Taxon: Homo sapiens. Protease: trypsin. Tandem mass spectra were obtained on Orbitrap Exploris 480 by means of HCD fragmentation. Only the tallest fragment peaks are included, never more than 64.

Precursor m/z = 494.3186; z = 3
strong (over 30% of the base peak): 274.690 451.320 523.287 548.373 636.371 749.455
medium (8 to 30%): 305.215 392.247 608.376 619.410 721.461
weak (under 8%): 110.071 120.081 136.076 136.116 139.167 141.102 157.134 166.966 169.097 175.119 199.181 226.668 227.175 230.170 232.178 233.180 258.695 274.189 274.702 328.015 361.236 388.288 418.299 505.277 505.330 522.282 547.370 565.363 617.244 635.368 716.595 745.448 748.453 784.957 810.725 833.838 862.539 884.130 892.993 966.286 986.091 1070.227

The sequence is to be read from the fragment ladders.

Converting the precursor at m/z 494.3186 (3+) to neutral mass gives 1479.934 Da.

y ladder (C-terminus first), start = water + proton (19.018):
y1 451.320: +432.302 = K(+304.21)
y2 548.373: +97.053 = P
y3 619.410: +71.037 = A
Gap from the last y ion to MH+: 861.53 = a gap (residues unknown)

Stepping through the b ions from the N-terminus, beginning from a proton (1.007):
b1 392.247: +391.240 = S with the terminal +304.21
b2 523.287: +131.040 = M
b3 636.371: +113.084 = L/I
b4 749.455: +113.084 = L/I
b5 862.539: +113.084 = L/I
The last b ion falls 600.39 short of MH+ minus water, which corresponds to a gap (residues unknown)

With a calculated mass of 1479.934 Da, [TMTpro]-SMLLLAPK[TMTpro] is the matched peptide. The masses do not tell L from I, so that choice is not read from the ladders.

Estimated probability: 99%
Fragment matches:
m/z 141.102: int(AP-CO)
m/z 169.097: int(AP)
m/z 199.181: int(LL-CO)
m/z 227.175: int(LL)
m/z 274.690: y2++
m/z 305.215: tag ion
m/z 392.247: b1+
m/z 451.320: y1+
m/z 505.277: b2-H2O+
m/z 523.287: b2+
m/z 548.373: y2+
m/z 608.376: a3+
m/z 619.410: y3+
m/z 636.371: b3+
m/z 721.461: a4+
m/z 749.455: b4+
m/z 862.539: b5+